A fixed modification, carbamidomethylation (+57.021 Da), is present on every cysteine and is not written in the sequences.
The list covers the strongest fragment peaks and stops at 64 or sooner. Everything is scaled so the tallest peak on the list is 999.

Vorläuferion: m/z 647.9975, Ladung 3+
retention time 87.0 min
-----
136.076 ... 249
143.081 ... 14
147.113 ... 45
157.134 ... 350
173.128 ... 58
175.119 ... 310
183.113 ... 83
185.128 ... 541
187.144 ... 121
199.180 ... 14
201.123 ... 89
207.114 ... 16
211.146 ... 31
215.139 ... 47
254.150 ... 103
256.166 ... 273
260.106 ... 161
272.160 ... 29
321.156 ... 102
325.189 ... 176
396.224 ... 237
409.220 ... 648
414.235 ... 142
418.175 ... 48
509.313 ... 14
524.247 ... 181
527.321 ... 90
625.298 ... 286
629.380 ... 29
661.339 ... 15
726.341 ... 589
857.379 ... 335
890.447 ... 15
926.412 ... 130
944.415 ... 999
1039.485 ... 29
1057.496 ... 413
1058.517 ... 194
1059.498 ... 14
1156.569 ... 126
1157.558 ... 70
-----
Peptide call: LAAISAMQVLSMTTDAYR
Reliability: secure
Alternative assignments: -
Modified residues: none | Molecular formula: C83H140N22O27S2 | Theoretical neutral mass: 1940.9700 Da | Precursor error: +0.4 ppm | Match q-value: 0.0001 | Stretches of unproven order: L1-A2, I4-A6, M7-Q8, A16-Y17
Labelled peaks: y8+ at 944.415 | y3+ at 409.220 | y6+ at 726.341 | b2+ at 185.128 | y9+ at 1057.496 | a2+ at 157.134 | y7+ at 857.379 | y1+ at 175.119 | y5+ at 625.298 | b3+ at 256.166 | imm(Y) at 136.076 | y4+ at 524.247 | internal MQ at 260.106 | y8-H2O+ at 926.412 | y10+ at 1156.569 | internal AIS-H2O at 254.150 | y2-NH3+ at 321.156 | b6+ at 527.321 | internal IS at 201.123 | internal IS-H2O at 183.113 | internal IS-CO at 173.128 | internal SAMQ at 418.175 | internal AIS at 272.160 | y9-H2O+ at 1039.485 | b6-H2O+ at 509.313 | internal AA at 143.081

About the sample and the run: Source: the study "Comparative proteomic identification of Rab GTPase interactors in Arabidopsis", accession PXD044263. Sample from Arabidopsis thaliana. Recorded for this sample: strain: Col-0; material: roots; treatment: naphthyl acetic acid; dose: 5 µM; time: 3 days after treatment (17 days growth); medium: 0.3x Murashige and Skoog, 1% sucrose, liquid; extract: anti-GFP co-immunoprecipitation of crosslinked microsomes. Cleavage enzyme: trypsin. MS used: Q Exactive.